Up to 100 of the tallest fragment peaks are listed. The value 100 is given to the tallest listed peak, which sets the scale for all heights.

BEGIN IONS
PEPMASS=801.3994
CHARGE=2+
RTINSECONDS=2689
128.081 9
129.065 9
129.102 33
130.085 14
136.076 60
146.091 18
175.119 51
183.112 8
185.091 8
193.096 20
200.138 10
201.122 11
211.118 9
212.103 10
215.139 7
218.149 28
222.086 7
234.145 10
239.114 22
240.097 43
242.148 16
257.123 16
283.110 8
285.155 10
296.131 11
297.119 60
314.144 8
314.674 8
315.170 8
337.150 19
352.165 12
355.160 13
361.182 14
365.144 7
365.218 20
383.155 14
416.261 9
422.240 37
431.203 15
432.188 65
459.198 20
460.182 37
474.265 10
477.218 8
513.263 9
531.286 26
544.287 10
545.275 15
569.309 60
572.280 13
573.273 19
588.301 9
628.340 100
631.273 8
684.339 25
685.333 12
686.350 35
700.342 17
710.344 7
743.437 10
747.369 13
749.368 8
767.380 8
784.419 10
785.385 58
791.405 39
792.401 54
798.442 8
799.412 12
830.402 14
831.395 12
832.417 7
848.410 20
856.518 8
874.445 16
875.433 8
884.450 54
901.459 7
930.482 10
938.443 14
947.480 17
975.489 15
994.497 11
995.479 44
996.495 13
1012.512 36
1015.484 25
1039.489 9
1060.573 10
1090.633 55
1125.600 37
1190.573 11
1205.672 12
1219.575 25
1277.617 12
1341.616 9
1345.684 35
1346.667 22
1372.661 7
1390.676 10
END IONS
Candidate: QQGYIQVTDFGFAK
Match probability: 50%
Other contenders: QQGYLQVTDFGFAK - 50%
The sequence fits with Ile and with Leu.
Neutral mass: 1600.784 Da
Fragment annotation (top candidate): 218.149 [y2], 365.218 [y3], 422.240 [y4], 569.309 [y5], 684.339 [y6], 785.385 [y7], 884.450 [y8], 1012.512 [y9], 1125.600 [y10], 1345.684 [y12], 257.123 [b2], 314.144 [b3], 477.218 [b4], 129.102 [y1-H2O], 130.085 [y1-NH3], 200.138 [y2-H2O], 201.122 [y2-NH3], 767.380 [y7-H2O], 994.497 [y9-H2O], 995.479 [y9-NH3], 239.114 [b2-H2O], 240.097 [b2-NH3], 296.131 [b3-H2O], 297.119 [b3-NH3], 459.198 [b4-H2O], 460.182 [b4-NH3], 572.280 [b5-H2O], 573.273 [b5-NH3], 700.342 [b6-H2O], 799.412 [b7-H2O], 901.459 [b8-NH3], 1015.484 [b9-H2O], 1219.575 [b11-H2O], 792.401 [p-H2O^2], 242.148 [int. IQ], 352.165 [int. FGF], 136.076 [Y immonium]

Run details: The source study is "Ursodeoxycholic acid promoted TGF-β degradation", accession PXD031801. This one is from Mus musculus. Protease for the digest: trypsin. Instrument: Orbitrap Fusion Lumos; fragmentation: HCD.